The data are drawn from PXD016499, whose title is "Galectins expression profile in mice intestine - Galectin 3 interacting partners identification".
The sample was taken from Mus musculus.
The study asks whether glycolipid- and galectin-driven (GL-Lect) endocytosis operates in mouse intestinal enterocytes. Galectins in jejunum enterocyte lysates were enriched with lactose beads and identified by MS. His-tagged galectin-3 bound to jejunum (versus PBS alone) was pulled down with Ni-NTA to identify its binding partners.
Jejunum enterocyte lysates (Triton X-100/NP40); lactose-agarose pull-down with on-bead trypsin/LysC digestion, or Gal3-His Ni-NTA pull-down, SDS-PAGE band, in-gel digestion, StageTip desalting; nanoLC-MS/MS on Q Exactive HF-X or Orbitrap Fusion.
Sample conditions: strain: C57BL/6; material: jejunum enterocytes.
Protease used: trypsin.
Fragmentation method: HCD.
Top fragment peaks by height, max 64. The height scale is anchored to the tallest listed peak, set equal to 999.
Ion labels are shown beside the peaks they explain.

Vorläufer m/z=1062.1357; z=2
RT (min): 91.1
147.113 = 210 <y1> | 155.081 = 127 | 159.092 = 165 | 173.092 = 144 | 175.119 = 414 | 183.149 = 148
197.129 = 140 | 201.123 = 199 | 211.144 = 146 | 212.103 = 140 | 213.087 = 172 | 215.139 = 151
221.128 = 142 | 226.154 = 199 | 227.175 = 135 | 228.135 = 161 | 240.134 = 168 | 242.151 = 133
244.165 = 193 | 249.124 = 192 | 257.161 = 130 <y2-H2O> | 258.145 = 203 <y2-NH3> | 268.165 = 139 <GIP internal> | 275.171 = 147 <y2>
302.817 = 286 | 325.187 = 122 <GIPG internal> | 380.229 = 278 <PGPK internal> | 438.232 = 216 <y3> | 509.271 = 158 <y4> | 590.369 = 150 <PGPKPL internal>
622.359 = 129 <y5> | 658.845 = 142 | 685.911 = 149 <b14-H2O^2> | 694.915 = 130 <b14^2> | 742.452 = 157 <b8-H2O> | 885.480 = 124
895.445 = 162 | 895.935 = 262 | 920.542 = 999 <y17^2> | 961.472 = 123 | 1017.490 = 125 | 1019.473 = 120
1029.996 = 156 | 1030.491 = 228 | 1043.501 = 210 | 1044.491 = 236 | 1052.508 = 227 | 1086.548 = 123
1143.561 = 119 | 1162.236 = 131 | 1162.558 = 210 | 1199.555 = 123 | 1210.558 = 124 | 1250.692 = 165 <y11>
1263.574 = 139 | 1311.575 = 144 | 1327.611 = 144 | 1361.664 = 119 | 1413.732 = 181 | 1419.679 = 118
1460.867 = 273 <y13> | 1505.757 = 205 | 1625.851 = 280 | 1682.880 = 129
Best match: LGIPGPKPLPFLGTILAYQK 90%
Mods: none; Molecular formula: C104H167N23O24; Theoretical neutral mass: 2122.2554 Da; Error: +0.7 ppm; Protein match: Cytochrome P450 3A13 (Cyp3a13, Q64464); Residues: 36-55; Organism: Mus musculus; Observed mass: 2122.257 Da; Stretches of unproven order: L1-I3, P4-K7, P8-L9, P10-T14